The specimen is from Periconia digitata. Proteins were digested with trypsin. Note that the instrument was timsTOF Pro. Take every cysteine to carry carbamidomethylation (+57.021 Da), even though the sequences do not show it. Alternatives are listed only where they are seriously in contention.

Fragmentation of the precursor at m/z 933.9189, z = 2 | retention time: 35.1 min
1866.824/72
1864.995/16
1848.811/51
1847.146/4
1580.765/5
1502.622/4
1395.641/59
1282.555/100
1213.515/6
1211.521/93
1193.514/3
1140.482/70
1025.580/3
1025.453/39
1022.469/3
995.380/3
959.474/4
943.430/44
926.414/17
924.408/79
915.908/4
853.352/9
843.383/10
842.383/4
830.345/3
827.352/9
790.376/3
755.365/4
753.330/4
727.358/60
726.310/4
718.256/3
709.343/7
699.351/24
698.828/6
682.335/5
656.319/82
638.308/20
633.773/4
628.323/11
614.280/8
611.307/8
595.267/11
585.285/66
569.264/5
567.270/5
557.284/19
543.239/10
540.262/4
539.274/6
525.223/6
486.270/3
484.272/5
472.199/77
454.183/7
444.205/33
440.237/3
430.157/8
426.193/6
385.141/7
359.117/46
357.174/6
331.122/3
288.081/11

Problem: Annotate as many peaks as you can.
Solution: 595.267 = y5; 726.310 = y6 +M; 827.352 = y7 +T; 924.408 = y8 +P; 1025.453 = y9 +T; 1140.482 = y10 +D; 1211.521 = y11 +A; 1282.555 = y12 +A; 1395.641 = y13 +L; 790.376 = y15^2 +AI; 288.081 = b3 +DGD; 359.117 = b4 +A; 472.199 = b5 +I; 585.285 = b6 +L; 656.319 = b7 +A; 727.358 = b8 +A; 842.383 = b9 +D; 943.430 = b10 +T; 1502.622 = b15; 1193.514 = y11-H2O; 567.270 = b6-H2O; 638.308 = b7-H2O; 709.343 = b8-H2O; 1022.469 = b11-H2O; 331.122 = a4; 444.205 = a5; 628.323 = a7; 1866.824 = precursor; 357.174 = internal GDAI

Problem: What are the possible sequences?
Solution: DGDAILAADTPTMDDFAK - almost certain

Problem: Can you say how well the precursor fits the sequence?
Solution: The calculated m/z is 933.9249, so the error is -6.5 ppm.

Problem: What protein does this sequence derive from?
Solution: 2,3-bisphosphoglycerate-independent phosphoglycerate mutase (PDIGIT_LOCUS12049, A0A9W4XPI4), residues 88 to 105.

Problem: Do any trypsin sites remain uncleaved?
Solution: There are none.

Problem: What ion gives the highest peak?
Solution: The signal at m/z 1282.555 is annotated y12: the last 12 residues (AADTPTMDDFAK), charge 1+.